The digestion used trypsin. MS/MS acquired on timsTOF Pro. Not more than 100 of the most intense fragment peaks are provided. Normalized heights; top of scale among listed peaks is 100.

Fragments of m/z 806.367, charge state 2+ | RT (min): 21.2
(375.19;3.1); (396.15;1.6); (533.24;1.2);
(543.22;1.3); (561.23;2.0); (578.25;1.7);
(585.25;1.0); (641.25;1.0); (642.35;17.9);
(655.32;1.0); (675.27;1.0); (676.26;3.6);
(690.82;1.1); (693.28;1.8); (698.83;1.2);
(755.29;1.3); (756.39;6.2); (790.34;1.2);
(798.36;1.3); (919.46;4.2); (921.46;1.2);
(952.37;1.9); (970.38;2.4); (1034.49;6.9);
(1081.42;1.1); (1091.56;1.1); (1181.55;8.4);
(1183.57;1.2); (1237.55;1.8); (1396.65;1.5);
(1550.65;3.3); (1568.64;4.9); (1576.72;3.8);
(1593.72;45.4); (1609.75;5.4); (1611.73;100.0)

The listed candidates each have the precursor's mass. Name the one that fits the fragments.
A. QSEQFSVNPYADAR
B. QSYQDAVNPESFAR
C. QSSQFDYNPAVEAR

QSSQFDYNPAVEAR, labeled C. b and y ions matched to peaks: 2 for A, 4 for B and 13 for C.

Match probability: 99%
Peak annotations: 375.19 is y3; 642.35 is y6; 756.39 is y7; 919.46 is y8; 1034.49 is y9; 1181.55 is y10; 655.32 is y11++; 1396.65 is y12; 698.83 is y12++; 578.25 is b5; 693.28 is b6; 970.38 is b8; 1237.55 is b11; 561.23 is b5-NH3; 675.27 is b6-H2O; 676.26 is b6-NH3; 952.37 is b8-H2O; 1611.73 is precursor